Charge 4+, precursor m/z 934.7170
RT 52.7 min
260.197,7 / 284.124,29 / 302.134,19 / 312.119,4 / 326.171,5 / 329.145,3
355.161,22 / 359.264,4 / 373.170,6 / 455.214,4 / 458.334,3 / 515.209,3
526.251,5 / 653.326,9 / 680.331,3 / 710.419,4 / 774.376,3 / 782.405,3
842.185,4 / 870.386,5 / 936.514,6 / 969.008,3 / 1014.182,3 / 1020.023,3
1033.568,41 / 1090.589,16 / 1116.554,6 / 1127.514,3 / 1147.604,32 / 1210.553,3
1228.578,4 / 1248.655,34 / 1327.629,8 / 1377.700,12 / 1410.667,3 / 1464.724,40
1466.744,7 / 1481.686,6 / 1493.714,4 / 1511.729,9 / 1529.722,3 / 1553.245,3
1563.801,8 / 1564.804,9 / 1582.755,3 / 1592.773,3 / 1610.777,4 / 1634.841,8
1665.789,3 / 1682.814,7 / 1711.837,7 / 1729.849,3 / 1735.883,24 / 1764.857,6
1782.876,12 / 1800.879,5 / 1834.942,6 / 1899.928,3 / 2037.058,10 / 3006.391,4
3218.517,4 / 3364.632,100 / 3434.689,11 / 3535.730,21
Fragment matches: 260.197 -> y2 +LK, 359.264 -> y3 +V, 458.334 -> y4 +V, 710.419 -> y6 +HD, 936.514 -> y8 +PE, 1033.568 -> y9 +P, 1090.589 -> y10 +G, 1147.604 -> y11 +G, 1248.655 -> y12 +T, 1377.700 -> y13 +E, 1464.724 -> y14 +S, 1563.801 -> y15 +V, 782.405 -> y15^2, 1634.841 -> y16 +A, 1735.883 -> y17 +T, 1834.942 -> y18 +V, 2037.058 -> y20 +TT, 3434.689 -> y33, 3535.730 -> y34 +T, 302.134 -> b3 +AET, 373.170 -> b4 +A, 284.124 -> b3-H2O, 355.161 -> b4-H2O, 680.331 -> b7-H2O, 1481.686 -> b14-H2O, 1729.849 -> b34-H2O^2, 326.171 -> PEV internal, 455.214 -> PEVE internal, 526.251 -> PEVEA internal, 1564.804 -> y15+i
First choice: AETAPEVEASQEKETVTTVTAVSETGGPPEHDVVLK
Confidence in the match: almost certain
Other possibilities: none close
Calculated monoisotopic mass: 3734.8374 Da
Source protein: AMP-activated protein kinase glycogen-binding domain-containing protein (SMACR_07073, A0A8S8ZLW7)
Position in protein: 141-176
Taxon: Sordaria macrospora
Neutral mass: 3734.839 Da
Stretches of unproven order: A1-E2, P5-V16, P29-E30, H31-D32, L35-K36

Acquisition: Sample from Sordaria macrospora. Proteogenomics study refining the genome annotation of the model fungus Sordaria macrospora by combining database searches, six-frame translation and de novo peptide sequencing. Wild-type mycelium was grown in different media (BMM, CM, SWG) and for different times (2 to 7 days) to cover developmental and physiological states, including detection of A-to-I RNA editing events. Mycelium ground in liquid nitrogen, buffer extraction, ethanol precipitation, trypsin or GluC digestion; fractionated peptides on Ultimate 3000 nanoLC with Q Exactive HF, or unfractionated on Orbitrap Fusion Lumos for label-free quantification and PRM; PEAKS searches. The sample: strain: R19027 (wild type); genotype: wild type; genome: PRJNA391581; material: mycelium; time: 7 days; medium: BMM liquid medium; method: trypsin digestion, pH 8. Proteolysis was carried out with trypsin.